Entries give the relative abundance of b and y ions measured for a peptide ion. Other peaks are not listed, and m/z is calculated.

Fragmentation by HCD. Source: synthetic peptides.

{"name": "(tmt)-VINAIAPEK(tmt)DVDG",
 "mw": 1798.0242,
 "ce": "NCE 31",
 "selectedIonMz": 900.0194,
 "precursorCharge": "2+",
 "peaks": [[329.239, 100, "b1"], [442.323, 50, "b2"], [556.366, 33, "b3"], [627.403, 67, "b4"], [740.487, 83, "b5"], [755.456, 83, "b10++"], [762.419, 17, "y5"], [804.990, 33, "b11++"], [811.524, 67, "b6"], [862.503, 100, "b12++"], [988.515, 100, "y7"], [1059.552, 67, "y8"], [1172.636, 17, "y9"], [1243.673, 17, "y10"], [1357.716, 17, "y11"], [1470.800, 17, "y12"]]}

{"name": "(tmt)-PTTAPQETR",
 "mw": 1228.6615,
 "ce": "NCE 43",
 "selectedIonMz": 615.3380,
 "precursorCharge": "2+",
 "peaks": [[175.119, 98, "y1"], [276.167, 88, "y2"], [428.271, 20, "b2"], [529.318, 51, "b3"], [600.355, 100, "b4"], [630.321, 37, "y5"], [701.358, 16, "y6"], [802.405, 16, "y7"], [825.467, 21, "b6"], [903.453, 11, "y8"], [954.509, 23, "b7"]]}

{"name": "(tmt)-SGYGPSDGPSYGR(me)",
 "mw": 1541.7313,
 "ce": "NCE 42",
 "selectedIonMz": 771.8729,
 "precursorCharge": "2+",
 "peaks": [[189.135, 38, "y1"], [246.156, 6, "y2"], [317.202, 26, "b1"], [374.224, 35, "b2"], [409.219, 5, "y3"], [537.287, 29, "b3"], [593.304, 6, "y5"], [594.308, 39, "b4"], [650.326, 100, "y6"], [765.353, 2, "y7"], [778.393, 5, "b6"], [852.385, 2, "y8"], [893.420, 23, "b7"], [949.437, 3, "y9"], [950.442, 17, "b8"], [1006.459, 3, "y10"]]}

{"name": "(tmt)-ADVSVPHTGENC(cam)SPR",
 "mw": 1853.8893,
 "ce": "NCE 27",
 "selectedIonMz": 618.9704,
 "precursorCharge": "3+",
 "peaks": [[175.119, 1, "y1"], [272.172, 3, "y2"], [359.204, 2, "y3"], [416.234, 10, "b2"], [460.698, 4, "y8++"], [468.261, 41, "b7++"], [515.303, 4, "b3"], [518.785, 25, "b8++"], [529.228, 6, "y9++"], [547.296, 4, "b9++"], [577.754, 100, "y10++"], [602.335, 27, "b4"], [611.817, 9, "b10++"], [627.288, 3, "y11++"], [633.277, 9, "y5"], [668.838, 3, "b11++"], [701.403, 80, "b5"], [720.338, 9, "y13++"], [748.854, 2, "b12++"], [762.320, 5, "y6"], [792.370, 4, "b13++"], [798.456, 2, "b6"], [819.341, 29, "y7"], [920.389, 40, "y8"], [1057.448, 8, "y9"], [1154.501, 6, "y10"]]}

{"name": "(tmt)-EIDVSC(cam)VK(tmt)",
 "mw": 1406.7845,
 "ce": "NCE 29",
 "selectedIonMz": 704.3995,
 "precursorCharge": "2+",
 "peaks": [[359.213, 39, "b1"], [376.276, 37, "y1"], [472.297, 26, "b2"], [475.344, 14, "y2"], [587.324, 100, "b3"], [635.375, 12, "y3"], [686.392, 27, "b4"], [722.407, 38, "y4"], [773.424, 11, "b5"], [821.475, 81, "y5"], [933.455, 14, "b6"], [936.502, 31, "y6"], [1032.523, 17, "b7"], [1049.586, 36, "y7"]]}

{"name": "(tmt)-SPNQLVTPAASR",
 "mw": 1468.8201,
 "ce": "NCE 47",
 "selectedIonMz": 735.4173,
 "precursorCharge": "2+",
 "peaks": [[175.119, 75, "y1"], [262.151, 13, "y2"], [317.202, 100, "b1"], [333.188, 11, "y3"], [404.225, 6, "y4"], [414.255, 2, "b2"], [501.278, 47, "y5"], [528.298, 31, "b3"], [602.326, 16, "y6"], [656.357, 61, "b4"], [701.394, 15, "y7"], [769.441, 25, "b5"], [814.478, 10, "y8"], [868.509, 8, "b6"], [942.537, 4, "y9"], [969.557, 2, "b7"], [1056.580, 5, "y10"], [1153.632, 11, "y11"]]}

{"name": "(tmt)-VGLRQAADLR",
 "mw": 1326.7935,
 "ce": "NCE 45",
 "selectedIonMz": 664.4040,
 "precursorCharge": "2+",
 "peaks": [[175.119, 62, "y1"], [288.203, 100, "y2"], [329.239, 11, "b1"], [386.260, 10, "b2"], [463.293, 1, "b7++"], [499.344, 8, "b3"], [520.806, 8, "b8++"], [545.304, 2, "y5"], [655.445, 6, "b4"], [673.363, 2, "y6"], [783.504, 1, "b5"], [854.541, 2, "b6"], [925.578, 3, "b7"], [999.569, 1, "y9"], [1040.605, 19, "b8"]]}

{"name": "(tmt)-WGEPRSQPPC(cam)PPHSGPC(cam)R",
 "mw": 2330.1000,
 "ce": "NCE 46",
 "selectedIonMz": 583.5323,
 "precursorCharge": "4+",
 "peaks": [[175.119, 7, "y1"], [357.161, 5, "y6++"], [405.687, 3, "y7++"], [416.250, 7, "b1"], [428.237, 5, "b5++"], [432.202, 4, "y3"], [454.214, 3, "y8++"], [471.753, 9, "b6++"], [473.271, 12, "b2"], [489.224, 12, "y4"], [535.783, 100, "b7++"], [576.256, 26, "y5"], [577.272, 6, "y15+++"], [584.309, 7, "b8++"], [602.314, 26, "b3"], [632.835, 4, "b9++"], [695.311, 1, "y12++"], [699.366, 12, "b4"], [712.851, 12, "b10++"], [713.315, 15, "y6"], [810.368, 15, "y7"], [907.420, 7, "y8"], [1067.451, 1, "y9"], [1164.504, 1, "y10"]]}